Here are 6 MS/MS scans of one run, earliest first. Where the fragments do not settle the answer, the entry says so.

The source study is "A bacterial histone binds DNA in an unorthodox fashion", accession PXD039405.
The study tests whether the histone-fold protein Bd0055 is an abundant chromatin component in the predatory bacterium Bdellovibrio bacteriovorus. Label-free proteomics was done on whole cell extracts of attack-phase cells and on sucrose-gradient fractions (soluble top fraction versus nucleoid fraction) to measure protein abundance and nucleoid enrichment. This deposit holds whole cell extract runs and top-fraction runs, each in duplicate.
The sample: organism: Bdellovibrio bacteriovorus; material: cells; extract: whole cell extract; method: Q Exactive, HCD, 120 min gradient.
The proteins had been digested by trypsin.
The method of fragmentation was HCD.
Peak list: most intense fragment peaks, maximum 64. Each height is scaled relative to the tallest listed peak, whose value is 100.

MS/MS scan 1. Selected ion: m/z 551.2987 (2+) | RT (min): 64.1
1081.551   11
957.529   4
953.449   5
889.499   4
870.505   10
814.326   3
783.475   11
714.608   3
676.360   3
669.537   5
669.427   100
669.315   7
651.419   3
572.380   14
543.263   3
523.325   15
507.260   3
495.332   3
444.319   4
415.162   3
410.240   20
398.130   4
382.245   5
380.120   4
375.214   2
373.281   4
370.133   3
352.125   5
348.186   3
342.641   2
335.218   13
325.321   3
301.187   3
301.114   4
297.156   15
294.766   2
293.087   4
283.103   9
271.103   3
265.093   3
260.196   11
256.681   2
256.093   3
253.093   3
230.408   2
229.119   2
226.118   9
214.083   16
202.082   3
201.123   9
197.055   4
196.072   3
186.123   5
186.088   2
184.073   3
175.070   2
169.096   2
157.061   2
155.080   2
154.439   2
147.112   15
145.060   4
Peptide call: GSSSNPGAALLK (firm, 99%)
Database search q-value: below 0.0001 | Organism: Bdellovibrio bacteriovorus
Assigned peaks: 145.060 b2, 147.112 y1, 155.080 int PG, 157.061 int SS-H2O, 175.070 int SS, 184.073 int SN-H2O, 202.082 int SN, 214.083 b3-H2O, 226.118 int PGA, 260.196 y2, 297.156 int PGAA, 301.114 b4-H2O, 335.218 y7²⁺, 373.281 y3, 410.240 int PGAAL, 415.162 b5-H2O, 444.319 y4, 523.325 int PGAALL, 572.380 y6, 669.427 y7, 783.475 y8, 870.505 y9, 957.529 y10

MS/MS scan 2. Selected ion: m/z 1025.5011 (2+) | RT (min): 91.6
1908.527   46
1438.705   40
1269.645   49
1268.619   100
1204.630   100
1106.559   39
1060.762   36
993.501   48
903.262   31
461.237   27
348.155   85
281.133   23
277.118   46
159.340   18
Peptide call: FEAISAYPIHGM[Oxidation]EEAAGIK (tentative, 60%) or anything else (tentative, 40%)
Assigned peaks: 277.118 b2, 348.155 b3, 461.237 b4, 993.501 p-CH4SO²⁺, 1204.630 y12-CH4SO, 1268.619 y12

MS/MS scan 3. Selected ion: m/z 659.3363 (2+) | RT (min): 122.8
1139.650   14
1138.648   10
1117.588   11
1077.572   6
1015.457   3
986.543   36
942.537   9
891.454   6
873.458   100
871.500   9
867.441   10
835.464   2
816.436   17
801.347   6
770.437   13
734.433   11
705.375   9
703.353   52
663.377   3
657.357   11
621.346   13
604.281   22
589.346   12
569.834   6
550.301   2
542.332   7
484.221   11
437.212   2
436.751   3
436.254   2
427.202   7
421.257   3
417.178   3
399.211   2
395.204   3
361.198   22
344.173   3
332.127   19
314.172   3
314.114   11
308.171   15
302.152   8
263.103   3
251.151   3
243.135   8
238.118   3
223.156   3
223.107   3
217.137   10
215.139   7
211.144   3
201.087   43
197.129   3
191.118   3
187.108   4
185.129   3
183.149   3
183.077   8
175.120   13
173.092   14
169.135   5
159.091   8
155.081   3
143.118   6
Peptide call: EAMLGIVNEWR (firm, 99%)
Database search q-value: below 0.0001
Assigned peaks: 159.091 imm W, 173.092 a2, 175.120 y1, 183.077 b2-H2O, 201.087 b2, 302.152 int MLG, 314.114 b3-H2O, 332.127 b3, 344.173 y2-NH3, 361.198 y2, 427.202 b4-H2O, 484.221 b5-H2O, 604.281 y4, 703.353 y5, 816.436 y6, 873.458 y7, 986.543 y8, 1117.588 y9
Probably mixed in: LGHIELATPVAHIWFLR, 3+, precursor 658.38. Ions: 308.171 b3, 421.257 b4, 550.301 b5, 621.346 y4, 734.433 y5, 835.464 b8, 871.500 y6, 942.537 y7, 1138.648 y9

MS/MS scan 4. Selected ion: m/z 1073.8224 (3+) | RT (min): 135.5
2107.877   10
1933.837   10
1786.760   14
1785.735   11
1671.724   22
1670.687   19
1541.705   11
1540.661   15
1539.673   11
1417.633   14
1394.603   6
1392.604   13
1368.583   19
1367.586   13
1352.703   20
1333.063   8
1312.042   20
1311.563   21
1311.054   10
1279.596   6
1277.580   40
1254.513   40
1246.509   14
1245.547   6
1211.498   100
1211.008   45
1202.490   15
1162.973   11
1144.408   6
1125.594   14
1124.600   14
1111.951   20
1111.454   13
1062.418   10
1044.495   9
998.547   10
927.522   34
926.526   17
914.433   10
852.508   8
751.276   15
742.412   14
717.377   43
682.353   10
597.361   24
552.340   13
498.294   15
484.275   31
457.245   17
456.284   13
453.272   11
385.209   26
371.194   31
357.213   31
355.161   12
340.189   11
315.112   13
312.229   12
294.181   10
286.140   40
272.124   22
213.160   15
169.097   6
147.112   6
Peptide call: IGDTVLLSPGC[Carbamidomethyl]SSFDMFDSFEERGDYFK (good, 85%) or anything else (speculative, 15%)
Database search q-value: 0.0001 | Organism: Bdellovibrio bacteriovorus
Assigned peaks: 147.112 y1, 286.140 b3, 294.181 y2, 315.112 int PGC[Carbamidomethyl], 457.245 y3, 914.433 y7, 1202.490 y20-NH3²⁺, 1211.008 y20²⁺, 1254.513 y21²⁺, 1277.580 y10, 1311.054 y22²⁺, 1311.563 y22²⁺ M+1, 1367.586 y23²⁺, 1392.604 y11, 1539.673 y12, 1785.735 y14

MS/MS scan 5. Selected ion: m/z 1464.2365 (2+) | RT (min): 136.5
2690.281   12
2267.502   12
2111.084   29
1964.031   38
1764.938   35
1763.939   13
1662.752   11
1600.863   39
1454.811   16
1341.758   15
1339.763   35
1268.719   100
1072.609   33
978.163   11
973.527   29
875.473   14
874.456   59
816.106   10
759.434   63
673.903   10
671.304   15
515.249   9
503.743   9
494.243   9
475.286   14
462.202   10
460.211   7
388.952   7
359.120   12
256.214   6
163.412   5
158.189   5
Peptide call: IGGEDAQFFAQYFNAPVVVDGQVNLTK (good, 90%)
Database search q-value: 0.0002 | Organism: Bdellovibrio bacteriovorus
Assigned peaks: 359.120 int GGED, 475.286 y4, 671.304 b7, 759.434 y7, 874.456 y8, 973.527 y9, 1072.609 y10, 1268.719 y12, 1339.763 y13, 1600.863 y15, 1763.939 y16

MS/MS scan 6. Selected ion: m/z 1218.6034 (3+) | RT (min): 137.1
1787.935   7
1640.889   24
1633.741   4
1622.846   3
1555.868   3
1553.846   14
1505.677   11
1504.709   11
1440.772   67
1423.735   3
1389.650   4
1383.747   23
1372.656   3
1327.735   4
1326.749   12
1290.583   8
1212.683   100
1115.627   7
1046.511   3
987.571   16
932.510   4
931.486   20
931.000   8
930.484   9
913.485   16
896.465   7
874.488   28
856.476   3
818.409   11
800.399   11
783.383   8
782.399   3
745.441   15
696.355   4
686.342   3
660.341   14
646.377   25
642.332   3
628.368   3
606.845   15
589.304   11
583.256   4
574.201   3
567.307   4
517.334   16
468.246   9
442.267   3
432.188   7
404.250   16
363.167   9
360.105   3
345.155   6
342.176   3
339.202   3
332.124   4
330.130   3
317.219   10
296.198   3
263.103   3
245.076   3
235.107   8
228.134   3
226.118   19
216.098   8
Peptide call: LTVQM[Oxidation]AGTIDEDVDFSQFSLGGNPQIEVELSGLK (firm, 99%)
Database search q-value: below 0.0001 | Organism: Bdellovibrio bacteriovorus
Assigned peaks: 216.098 int SQ, 226.118 int PQ, 228.134 int VQ, 235.107 int FS, 245.076 int DE, 263.103 int DF, 296.198 b3-H2O, 317.219 y3, 330.130 int DVD, 339.202 int PQI, 342.176 int LGGN, 345.155 int FSQ-H2O, 360.105 int DED, 363.167 int FSQ, 404.250 y4, 442.267 b4, 468.246 int PQIE, 517.334 y5, 589.304 b5, 606.845 y11²⁺, 628.368 y6-H2O, 642.332 b6-H2O, 646.377 y6, 660.341 b6, 696.355 int PQIEVE, 745.441 y7, 800.399 b8-H2O, 818.409 b8, 856.476 y8-H2O, 874.488 y8, 913.485 b9-H2O, 931.486 b9, 987.571 y9, 1046.511 b10, 1115.627 y10, 1212.683 y11, 1290.583 b12, 1326.749 y12, 1383.747 y13, 1389.650 b13, 1423.735 y14-NH3, 1440.772 y14, 1504.709 b14, 1553.846 y15, 1622.846 y16-H2O, 1633.741 b15-H2O, 1640.889 y16, 1787.935 y17